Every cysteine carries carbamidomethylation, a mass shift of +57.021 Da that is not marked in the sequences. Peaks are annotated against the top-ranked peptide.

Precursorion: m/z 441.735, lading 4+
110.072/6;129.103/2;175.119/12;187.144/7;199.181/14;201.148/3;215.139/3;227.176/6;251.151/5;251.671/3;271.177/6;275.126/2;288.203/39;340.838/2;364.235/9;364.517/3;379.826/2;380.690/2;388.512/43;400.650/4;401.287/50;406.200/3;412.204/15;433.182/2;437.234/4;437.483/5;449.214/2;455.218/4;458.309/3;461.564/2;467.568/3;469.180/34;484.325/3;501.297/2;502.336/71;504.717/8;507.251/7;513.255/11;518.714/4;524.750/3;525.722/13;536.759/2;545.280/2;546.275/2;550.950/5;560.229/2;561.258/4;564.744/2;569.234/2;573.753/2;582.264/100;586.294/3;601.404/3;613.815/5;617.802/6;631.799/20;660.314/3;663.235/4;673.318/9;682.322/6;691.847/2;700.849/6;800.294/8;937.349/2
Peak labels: 582.264 -> b9++, 502.336 -> y4, 401.287 -> y3, 388.512 -> b9+++, 288.203 -> y2, 631.799 -> b10++, 199.181 -> a2, 175.119 -> y1, 513.255 -> y12+++, 364.235 -> b3, 673.318 -> b11-H2O++, 187.144 -> internal-TI-CO, 700.849 -> y11++, 682.322 -> b11++, 110.072 -> Imm-H, 271.177 -> y2-NH3, 227.176 -> b2, 251.151 -> b4++, 550.950 -> y13+++, 437.483 -> precursor-NH3++++, 455.218 -> b11+++, 437.234 -> precursor-H2O++++, 251.671 -> y4++, 601.404 -> y5, 215.139 -> internal-TI, 524.750 -> b8++, 201.148 -> y3++, 467.568 -> y11+++, 484.325 -> y4-H2O, 573.753 -> b9-NH3++, 691.847 -> y11-H2O++, 275.126 -> internal-HH, 501.297 -> b4
Top hit: LLHHARCCDVTIIR - secure
PTMs: only the fixed ones

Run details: Conditions of this sample: run type: standard. Note that fragmentation was by HCD. Sample: chemically synthesised peptides.